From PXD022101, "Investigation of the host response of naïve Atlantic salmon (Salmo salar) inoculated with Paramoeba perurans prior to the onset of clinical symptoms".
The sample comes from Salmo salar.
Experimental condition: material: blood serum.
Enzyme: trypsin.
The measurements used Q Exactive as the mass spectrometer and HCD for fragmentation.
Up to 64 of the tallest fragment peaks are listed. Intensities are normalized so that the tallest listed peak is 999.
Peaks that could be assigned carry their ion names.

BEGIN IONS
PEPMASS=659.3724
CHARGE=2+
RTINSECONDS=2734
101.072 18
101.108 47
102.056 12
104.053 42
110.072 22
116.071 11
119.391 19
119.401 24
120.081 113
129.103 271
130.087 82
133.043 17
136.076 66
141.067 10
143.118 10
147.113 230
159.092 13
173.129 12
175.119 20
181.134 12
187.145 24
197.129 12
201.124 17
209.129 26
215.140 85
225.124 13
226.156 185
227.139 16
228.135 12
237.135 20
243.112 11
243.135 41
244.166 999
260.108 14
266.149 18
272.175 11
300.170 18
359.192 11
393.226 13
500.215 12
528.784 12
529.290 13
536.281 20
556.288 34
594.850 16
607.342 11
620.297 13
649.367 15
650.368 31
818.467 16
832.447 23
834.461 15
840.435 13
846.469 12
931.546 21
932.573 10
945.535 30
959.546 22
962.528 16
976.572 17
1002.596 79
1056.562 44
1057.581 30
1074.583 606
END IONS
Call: unassigned
Neutral mass: 1316.730 Da